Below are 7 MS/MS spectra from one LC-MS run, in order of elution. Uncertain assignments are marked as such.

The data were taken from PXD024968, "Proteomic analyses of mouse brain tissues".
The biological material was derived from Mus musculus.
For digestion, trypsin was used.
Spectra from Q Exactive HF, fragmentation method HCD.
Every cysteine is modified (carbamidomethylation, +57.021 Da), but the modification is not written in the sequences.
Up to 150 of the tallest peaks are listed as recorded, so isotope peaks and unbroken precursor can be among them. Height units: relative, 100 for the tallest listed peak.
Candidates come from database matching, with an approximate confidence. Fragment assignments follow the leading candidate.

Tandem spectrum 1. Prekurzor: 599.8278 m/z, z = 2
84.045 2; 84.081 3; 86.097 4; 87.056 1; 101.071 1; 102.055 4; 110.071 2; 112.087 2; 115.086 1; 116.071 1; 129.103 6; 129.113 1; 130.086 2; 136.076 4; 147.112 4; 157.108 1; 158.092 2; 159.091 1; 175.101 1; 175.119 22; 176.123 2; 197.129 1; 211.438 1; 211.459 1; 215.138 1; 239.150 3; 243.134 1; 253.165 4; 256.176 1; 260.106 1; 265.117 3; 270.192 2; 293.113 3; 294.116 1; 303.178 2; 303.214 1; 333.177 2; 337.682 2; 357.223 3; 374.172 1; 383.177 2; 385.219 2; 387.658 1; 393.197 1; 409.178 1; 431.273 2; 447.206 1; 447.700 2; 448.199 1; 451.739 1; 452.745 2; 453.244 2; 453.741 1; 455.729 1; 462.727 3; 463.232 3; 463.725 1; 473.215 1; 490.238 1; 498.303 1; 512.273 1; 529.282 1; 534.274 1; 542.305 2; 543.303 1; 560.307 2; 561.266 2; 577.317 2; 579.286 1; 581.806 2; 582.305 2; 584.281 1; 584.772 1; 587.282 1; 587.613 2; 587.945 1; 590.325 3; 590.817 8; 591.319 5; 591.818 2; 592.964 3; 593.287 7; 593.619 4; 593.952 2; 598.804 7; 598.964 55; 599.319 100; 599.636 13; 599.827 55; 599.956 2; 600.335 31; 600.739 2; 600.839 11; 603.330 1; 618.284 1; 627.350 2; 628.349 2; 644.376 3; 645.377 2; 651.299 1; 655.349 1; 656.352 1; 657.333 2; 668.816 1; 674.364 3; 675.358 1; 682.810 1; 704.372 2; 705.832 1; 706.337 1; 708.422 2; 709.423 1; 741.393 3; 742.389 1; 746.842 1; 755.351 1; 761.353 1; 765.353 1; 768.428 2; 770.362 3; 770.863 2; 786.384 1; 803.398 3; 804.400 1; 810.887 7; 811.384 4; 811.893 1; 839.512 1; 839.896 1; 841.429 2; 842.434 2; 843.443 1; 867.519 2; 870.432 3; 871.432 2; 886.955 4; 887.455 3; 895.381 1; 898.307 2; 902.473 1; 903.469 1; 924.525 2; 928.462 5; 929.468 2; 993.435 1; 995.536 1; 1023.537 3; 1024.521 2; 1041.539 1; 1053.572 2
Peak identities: y1 at 175.119; y3 at 490.238; y4 at 603.330; y5 at 704.372; y6 at 841.429; y7 at 928.462; b2 at 270.192; b3 at 357.223; b6 at 708.422; b8 at 1023.537; b8^2 at 512.273; y1-18 at 157.108; y1-17 at 158.092; y3-17 at 473.215; y7-18^2 at 455.729; y8-17^2 at 534.274; b2-17 at 253.165; b5-18 at 577.317; a8 at 995.536; precursor-18^2 at 590.325; precursor-17^2 at 590.817; imm. E-18 at 84.045; imm. L/I at 86.097; imm. E at 102.055; imm. H at 110.071; imm. R-17 at 112.087; imm. R at 129.113; imm. W at 159.091; y1 M+1 at 176.123; precursor-17^2 M+1 at 591.319; precursor-17^2 M+2 at 591.818; b6 M+1 at 709.423; y6 M+1 at 842.434; y6 M+2 at 843.443; y7 M+1 at 929.468
Candidate: LRSHTIWER as its M+1 isotope - secure, 99%
Molecular formula: C53H84N18O14; Calculated monoisotopic mass: 1196.6414 Da; Intensity explained: 17%; Bond coverage: 6 of 8

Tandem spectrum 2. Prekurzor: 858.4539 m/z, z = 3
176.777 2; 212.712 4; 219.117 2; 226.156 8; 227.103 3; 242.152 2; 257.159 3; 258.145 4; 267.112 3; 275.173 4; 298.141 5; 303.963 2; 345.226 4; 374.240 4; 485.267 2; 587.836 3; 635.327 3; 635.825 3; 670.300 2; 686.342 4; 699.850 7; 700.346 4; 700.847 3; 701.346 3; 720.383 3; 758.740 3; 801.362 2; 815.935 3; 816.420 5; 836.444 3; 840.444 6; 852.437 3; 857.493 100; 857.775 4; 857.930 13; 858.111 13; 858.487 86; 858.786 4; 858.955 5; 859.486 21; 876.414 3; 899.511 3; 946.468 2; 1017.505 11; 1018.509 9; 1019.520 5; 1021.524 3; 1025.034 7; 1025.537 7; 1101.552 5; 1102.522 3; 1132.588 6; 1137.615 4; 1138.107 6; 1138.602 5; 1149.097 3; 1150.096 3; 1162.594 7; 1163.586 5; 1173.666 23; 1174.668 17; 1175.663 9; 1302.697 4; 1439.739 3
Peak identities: y2 at 275.173; y3 at 374.240; y10 at 1173.666; y11 at 1302.697; y12^2 at 720.383; y17^2 at 1025.034; y19^2 at 1137.615; y19^3 at 758.740; b3 at 298.141; b10 at 1132.588; b11^2 at 635.327; b12^2 at 699.850; b20^2 at 1149.097; y2-17 at 258.145; y4-18 at 485.267; int. PK at 226.156; int. PE at 227.103; int. LQ at 242.152; int. HE at 267.112; b11^2 M+1 at 635.825; b12^2 M+1 at 700.346; b12^2 M+2 at 700.847; b12^2 M+3 at 701.346; y17^2 M+1 at 1025.537; y19^2 M+1 at 1138.107; y19^2 M+2 at 1138.602; y10 M+1 at 1174.668; y10 M+2 at 1175.663
Candidate: APEPKPEFHVHEPGKLQFEVQK as its M+2 isotope - probable, 90%
Molecular formula: C119H179N31O33; Calculated monoisotopic mass: 2570.3282 Da; Intensity explained: 30%; Bond coverage: 7 of 21

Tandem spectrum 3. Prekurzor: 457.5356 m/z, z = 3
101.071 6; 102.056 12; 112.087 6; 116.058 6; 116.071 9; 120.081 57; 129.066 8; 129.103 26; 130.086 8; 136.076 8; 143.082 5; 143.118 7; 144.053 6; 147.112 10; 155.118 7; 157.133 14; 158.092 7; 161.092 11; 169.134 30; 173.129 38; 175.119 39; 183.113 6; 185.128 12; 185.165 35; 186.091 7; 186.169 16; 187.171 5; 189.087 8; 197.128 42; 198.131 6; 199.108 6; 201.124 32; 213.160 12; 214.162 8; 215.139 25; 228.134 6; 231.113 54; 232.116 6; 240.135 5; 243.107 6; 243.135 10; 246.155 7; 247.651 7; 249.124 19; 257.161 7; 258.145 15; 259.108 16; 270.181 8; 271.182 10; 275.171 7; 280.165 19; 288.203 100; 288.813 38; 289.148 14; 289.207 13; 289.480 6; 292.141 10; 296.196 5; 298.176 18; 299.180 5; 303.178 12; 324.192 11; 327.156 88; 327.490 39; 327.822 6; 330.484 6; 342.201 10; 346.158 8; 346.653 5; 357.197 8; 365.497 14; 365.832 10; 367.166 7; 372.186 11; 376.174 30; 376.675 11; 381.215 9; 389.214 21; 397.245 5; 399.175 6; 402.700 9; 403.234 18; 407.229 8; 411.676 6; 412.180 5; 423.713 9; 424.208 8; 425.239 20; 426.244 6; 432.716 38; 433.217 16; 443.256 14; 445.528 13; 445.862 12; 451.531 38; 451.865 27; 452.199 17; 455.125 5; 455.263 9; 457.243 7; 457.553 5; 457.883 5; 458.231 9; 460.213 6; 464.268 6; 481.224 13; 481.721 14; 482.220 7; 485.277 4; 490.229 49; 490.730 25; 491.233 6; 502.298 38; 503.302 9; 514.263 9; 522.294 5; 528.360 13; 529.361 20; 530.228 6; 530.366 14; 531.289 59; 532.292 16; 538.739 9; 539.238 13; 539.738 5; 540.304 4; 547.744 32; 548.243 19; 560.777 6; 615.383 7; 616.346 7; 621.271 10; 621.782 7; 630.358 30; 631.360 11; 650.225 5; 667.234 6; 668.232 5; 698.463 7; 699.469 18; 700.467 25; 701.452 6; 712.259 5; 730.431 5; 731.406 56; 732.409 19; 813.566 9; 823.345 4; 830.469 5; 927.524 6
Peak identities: y1 at 175.119; y2 at 303.178; y6^2 at 376.174; y7^2 at 432.716; y8^2 at 490.229; y8^3 at 327.156; y9^2 at 547.744; y9^3 at 365.497; y10^2 at 621.271; y1-17 at 158.092; y6-18^2 at 367.166; y7-18^2 at 423.713; y7-17^2 at 424.208; y8-18^2 at 481.224; y8-17^2 at 481.721; y9-18^2 at 538.739; b2-18 at 259.108; a1 at 102.056; a2 at 249.124; precursor-18^3 at 451.531; imm. Q at 101.071; imm. R-17 at 112.087; imm. F at 120.081; y8^3 M+1 at 327.490; y8^3 M+2 at 327.822; y9^3 M+1 at 365.832; y6^2 M+1 at 376.675; y7^2 M+1 at 433.217; precursor-18^3 M+1 at 451.865; precursor-18^3 M+2 at 452.199; y8-17^2 M+1 at 482.220; y8^2 M+1 at 490.730; y8^2 M+2 at 491.233; y9^2 M+1 at 548.243
Candidate: EFDDLPLAEQR + a calcium ion in place of two protons (+37.947 Da) (site open) - probable, 90%

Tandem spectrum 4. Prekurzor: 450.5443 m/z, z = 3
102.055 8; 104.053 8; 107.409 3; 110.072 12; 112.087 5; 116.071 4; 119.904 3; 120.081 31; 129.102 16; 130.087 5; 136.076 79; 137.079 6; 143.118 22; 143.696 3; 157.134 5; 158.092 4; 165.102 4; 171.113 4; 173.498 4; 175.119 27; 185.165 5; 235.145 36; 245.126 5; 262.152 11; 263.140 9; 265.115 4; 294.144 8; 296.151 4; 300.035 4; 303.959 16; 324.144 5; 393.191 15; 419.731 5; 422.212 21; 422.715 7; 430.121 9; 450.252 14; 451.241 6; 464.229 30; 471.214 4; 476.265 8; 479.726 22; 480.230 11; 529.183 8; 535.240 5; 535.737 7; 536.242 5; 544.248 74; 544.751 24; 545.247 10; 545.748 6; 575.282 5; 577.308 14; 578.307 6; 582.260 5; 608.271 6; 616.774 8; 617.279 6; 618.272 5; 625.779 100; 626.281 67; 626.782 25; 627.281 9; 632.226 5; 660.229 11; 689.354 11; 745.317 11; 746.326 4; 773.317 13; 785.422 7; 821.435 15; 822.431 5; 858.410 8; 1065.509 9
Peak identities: y1 at 175.119; y2 at 262.152; y3 at 393.191; y4 at 464.229; y5 at 577.308; y7 at 821.435; y8^2 at 479.726; y9^2 at 544.248; y10^2 at 625.779; b2 at 263.140; b4 at 529.183; b5 at 660.229; b6 at 773.317; y1-17 at 158.092; y8-17^2 at 471.214; y9-18^2 at 535.240; y9-17^2 at 535.737; y10-18^2 at 616.774; b2-18 at 245.126; a2 at 235.145; a6 at 745.317; int. YED(+21.98) at 430.121; imm. E at 102.055; imm. M at 104.053; imm. R-17 at 112.087; imm. Y at 136.076; imm. Y M+1 at 137.079; y8^2 M+1 at 480.230; y9-17^2 M+1 at 536.242; y9^2 M+1 at 544.751; y5 M+1 at 578.307; y10-18^2 M+1 at 617.279; y10^2 M+1 at 626.281; y10^2 M+2 at 626.782; y10^2 M+3 at 627.281; a6 M+1 at 746.326; y7 M+1 at 822.431
Candidate: VYEDMILAMSR with a sodium ion in place of a proton (+21.982 Da); the site is not settled - probable, 90%

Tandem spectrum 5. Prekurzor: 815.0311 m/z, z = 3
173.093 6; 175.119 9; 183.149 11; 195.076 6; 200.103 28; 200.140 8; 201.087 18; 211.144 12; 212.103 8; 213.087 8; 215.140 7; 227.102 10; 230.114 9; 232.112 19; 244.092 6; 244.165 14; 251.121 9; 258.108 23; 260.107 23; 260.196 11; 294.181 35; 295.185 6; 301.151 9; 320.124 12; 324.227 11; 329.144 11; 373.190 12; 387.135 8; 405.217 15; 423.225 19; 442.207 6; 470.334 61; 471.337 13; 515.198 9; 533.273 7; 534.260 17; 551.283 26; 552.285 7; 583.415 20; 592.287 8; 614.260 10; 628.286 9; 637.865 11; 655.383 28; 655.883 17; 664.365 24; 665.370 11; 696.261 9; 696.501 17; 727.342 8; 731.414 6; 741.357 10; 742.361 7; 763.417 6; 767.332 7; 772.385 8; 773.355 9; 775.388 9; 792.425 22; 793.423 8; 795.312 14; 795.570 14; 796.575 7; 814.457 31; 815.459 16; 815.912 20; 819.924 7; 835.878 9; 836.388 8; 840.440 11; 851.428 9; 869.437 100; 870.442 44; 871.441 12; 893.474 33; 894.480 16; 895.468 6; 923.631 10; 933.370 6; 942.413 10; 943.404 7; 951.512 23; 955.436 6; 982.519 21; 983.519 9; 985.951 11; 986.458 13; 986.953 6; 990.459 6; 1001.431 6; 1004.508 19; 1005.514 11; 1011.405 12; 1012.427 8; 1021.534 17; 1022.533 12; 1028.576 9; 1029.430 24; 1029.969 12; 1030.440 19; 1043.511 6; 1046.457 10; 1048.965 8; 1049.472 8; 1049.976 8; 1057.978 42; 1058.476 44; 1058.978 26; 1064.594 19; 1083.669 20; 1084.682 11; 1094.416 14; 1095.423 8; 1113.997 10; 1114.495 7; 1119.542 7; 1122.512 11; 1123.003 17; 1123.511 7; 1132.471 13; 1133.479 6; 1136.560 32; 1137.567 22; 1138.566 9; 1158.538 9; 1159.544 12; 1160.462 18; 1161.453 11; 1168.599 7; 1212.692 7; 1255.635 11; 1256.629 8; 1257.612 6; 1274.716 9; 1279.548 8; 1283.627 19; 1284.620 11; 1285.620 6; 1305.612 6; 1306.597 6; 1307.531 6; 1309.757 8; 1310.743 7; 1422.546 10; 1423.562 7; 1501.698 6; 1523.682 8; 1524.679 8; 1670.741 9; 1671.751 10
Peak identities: nothing assigned
Candidate: not identified

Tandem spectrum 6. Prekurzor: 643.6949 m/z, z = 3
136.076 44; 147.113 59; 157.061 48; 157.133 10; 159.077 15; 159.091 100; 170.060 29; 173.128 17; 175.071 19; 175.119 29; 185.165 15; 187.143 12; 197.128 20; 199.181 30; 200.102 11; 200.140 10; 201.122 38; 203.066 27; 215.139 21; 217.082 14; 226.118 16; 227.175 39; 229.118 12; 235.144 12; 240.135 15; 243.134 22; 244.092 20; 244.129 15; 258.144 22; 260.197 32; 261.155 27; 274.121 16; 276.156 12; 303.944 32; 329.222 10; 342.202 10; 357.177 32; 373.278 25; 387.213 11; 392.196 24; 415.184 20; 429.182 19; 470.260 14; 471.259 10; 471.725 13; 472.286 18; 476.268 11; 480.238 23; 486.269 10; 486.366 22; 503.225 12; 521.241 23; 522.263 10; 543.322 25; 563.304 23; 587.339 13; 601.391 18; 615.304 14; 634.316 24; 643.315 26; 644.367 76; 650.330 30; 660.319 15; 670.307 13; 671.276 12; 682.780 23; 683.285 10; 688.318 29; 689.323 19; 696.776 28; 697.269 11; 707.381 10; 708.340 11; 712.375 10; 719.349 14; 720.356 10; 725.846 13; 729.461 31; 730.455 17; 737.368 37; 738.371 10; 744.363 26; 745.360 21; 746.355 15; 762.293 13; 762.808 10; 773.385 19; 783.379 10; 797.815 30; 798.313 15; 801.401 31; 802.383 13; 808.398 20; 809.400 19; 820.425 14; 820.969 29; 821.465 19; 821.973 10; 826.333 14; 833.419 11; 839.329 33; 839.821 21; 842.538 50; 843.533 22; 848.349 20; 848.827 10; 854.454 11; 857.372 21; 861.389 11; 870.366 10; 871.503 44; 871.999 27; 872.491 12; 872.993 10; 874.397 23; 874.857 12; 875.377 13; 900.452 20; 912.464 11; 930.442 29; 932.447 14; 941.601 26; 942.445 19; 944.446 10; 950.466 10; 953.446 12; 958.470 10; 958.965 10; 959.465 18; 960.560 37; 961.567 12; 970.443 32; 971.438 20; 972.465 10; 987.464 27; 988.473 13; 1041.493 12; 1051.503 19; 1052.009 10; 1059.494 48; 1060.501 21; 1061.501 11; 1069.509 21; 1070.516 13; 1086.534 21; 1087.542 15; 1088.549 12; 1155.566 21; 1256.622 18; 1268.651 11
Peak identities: y1 at 147.113; y2 at 260.197; y3 at 373.278; y3^2 at 187.143; y4 at 486.366; y5 at 601.391; y6 at 729.461; y7 at 842.538; y8 at 941.601; y13^2 at 820.969; y14^2 at 871.503; b5 at 688.318; b6 at 874.397; b7 at 987.464; b8 at 1086.534; b5-18 at 670.307; b5-17 at 671.276; b6-17 at 857.372; b6-17^2 at 429.182; b7-17 at 970.443; b8-17 at 1069.509; int. DIL at 342.202; int. LQD at 357.177; int. LQDI at 470.260; imm. W at 159.091; b5 M+1 at 689.323; y13^2 M+1 at 821.465; y13^2 M+2 at 821.973; y14^2 M+1 at 871.999; b7-17 M+1 at 971.438; b7 M+1 at 988.473; b8-17 M+1 at 1070.516; b8 M+1 at 1087.542; b8 M+2 at 1088.549
Candidate: WTEDRWIVLQDILLK as its M+1 isotope - secure, 99%
Molecular formula: C91H142N22O24; Calculated monoisotopic mass: 1927.0567 Da; Intensity explained: 29%; Bond coverage: 12 of 14

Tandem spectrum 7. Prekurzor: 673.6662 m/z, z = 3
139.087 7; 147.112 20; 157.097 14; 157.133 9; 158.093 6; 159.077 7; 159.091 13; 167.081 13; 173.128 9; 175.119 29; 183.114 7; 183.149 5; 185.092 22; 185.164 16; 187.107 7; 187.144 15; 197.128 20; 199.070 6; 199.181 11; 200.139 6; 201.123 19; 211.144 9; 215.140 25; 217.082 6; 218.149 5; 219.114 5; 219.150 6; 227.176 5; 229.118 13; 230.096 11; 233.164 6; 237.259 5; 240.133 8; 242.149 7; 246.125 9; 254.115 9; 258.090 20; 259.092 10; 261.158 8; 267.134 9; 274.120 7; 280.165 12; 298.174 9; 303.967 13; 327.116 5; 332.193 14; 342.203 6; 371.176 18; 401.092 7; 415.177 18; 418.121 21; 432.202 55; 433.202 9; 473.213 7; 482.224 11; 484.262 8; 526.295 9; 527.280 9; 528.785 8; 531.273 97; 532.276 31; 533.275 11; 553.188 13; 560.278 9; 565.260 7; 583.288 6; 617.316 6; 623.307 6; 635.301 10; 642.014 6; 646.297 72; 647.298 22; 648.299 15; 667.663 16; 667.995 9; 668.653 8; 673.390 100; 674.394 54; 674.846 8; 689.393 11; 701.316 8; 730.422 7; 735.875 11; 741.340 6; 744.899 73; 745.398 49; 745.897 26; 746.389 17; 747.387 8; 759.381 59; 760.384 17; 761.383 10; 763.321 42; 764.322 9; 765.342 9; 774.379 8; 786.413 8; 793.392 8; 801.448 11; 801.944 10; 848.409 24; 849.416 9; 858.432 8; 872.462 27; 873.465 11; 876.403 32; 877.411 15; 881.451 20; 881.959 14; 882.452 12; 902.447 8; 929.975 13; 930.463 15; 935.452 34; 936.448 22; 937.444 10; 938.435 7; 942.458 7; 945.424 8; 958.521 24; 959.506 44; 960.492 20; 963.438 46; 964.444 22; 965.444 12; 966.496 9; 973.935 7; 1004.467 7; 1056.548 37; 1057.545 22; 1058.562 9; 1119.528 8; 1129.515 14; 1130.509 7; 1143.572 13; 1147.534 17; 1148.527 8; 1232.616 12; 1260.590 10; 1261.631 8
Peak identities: nothing assigned
Candidate: no peptide assigned